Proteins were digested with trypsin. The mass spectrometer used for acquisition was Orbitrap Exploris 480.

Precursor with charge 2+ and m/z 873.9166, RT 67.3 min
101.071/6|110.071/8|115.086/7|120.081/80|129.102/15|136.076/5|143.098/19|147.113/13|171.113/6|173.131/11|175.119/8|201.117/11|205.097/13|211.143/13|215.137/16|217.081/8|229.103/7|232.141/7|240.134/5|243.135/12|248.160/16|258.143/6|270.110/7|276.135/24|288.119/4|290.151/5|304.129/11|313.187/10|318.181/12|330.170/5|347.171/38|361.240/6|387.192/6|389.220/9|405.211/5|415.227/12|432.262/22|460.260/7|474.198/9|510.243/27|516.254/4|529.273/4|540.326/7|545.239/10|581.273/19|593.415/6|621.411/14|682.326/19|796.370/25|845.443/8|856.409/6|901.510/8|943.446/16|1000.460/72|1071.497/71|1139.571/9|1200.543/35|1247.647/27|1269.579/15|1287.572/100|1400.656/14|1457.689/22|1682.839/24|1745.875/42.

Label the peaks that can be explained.
147.113 -> y1, 248.160 -> y2, 361.240 -> y3, 510.243 -> y4, 581.273 -> y5, 682.326 -> y6, 796.370 -> y7, 943.446 -> y8, 1000.460 -> y9, 1071.497 -> y10, 1200.543 -> y11, 1287.572 -> y12, 1400.656 -> y13, 1457.689 -> y14, 290.151 -> b3, 347.171 -> b4, 460.260 -> b5, 129.102 -> y1-H2O, 529.273 -> b6-H2O, 115.086 -> a2, 432.262 -> a5, 171.113 -> int GL, 205.097 -> int FG, 217.081 -> int SE, 240.134 -> int GLS-H2O, 258.143 -> int GLS, 270.110 -> int SEA-H2O, 276.135 -> int AFG, 288.119 -> int SEA, 318.181 -> int FGL, 389.220 -> int AFGL, 405.211 -> int FGLS, 120.081 -> imm. F

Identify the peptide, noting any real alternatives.
1) AAFGLSEAGFNTAC(+45.99)ITK (99%)